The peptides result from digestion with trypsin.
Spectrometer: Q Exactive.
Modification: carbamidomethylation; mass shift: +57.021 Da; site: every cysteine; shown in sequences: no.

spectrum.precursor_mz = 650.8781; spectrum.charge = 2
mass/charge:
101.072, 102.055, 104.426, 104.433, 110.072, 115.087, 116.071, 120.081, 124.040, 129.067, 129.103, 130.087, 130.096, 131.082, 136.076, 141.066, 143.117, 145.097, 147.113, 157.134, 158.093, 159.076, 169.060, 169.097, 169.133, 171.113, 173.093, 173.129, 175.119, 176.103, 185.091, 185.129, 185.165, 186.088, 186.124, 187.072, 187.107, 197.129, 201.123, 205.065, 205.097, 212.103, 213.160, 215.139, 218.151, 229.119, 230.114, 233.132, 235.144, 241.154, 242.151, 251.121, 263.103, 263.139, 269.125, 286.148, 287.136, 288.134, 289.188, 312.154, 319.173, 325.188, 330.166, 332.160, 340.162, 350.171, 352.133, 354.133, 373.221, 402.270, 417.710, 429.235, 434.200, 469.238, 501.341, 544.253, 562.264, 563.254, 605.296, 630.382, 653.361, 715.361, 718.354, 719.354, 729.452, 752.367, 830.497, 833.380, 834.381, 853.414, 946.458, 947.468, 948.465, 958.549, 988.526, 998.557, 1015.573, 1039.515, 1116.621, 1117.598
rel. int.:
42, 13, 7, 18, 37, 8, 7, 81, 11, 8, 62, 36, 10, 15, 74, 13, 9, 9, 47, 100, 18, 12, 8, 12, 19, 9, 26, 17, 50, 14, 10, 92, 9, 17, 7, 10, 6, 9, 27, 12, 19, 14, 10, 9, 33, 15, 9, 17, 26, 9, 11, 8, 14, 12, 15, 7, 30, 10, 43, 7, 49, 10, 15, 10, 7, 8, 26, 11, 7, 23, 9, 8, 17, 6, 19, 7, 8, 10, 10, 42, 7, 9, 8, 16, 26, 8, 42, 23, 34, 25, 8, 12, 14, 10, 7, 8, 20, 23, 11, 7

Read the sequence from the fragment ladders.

Precursor m/z = 650.8781, charge = 2+, neutral mass = 1299.742 Da.

y series, read from the C-terminus, starting from water plus a proton (19.018):
y1 147.113: +128.095 = K
y2 218.151: +71.038 = A
y3 289.188: +71.037 = A
y4 402.270: +113.082 = L/I
y5 501.341: +99.071 = V
y6 630.382: +129.041 = E
y7 729.452: +99.070 = V
y8 830.497: +101.045 = T
y9 958.549: +128.052 = Q
y10 1015.573: +57.024 = G
y11 1116.621: +101.048 = T
Whole peptide (MH+) minus the last y ion: 184.13 = perhaps A + L/I (order unknown)

From these steps alone: <184.13>TGQTVEVLAAK. I and L are not distinguished.

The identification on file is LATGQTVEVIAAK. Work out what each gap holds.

184.13: LA, 184.121 by calculation
Its calculated mass is 1299.740 Da, and the precursor gives 1299.742.

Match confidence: secure, 99%
Annotation: 101.072 -> immonium Q, 102.055 -> immonium E, 129.103 -> y(1)-H2O, 130.087 -> y(1)-NH3, 147.113 -> y(1), 157.134 -> a(2), 185.129 -> b(2), 201.123 -> y(2)-NH3, 212.103 -> internal ATG-H2O, 218.151 -> y(2), 230.114 -> internal ATG, 269.125 -> internal TGQ-H2O, 287.136 -> internal TGQ, 289.188 -> y(3), 312.154 -> internal TVE-H2O, 325.188 -> b(4)-H2O, 330.166 -> internal TVE, 402.270 -> y(4), 429.235 -> internal TVEV, 501.341 -> y(5), 630.382 -> y(6), 653.361 -> b(7)-H2O, 729.452 -> y(7), 830.497 -> y(8), 958.549 -> y(9), 998.557 -> y(10)-NH3, 1015.573 -> y(10), 1116.621 -> y(11)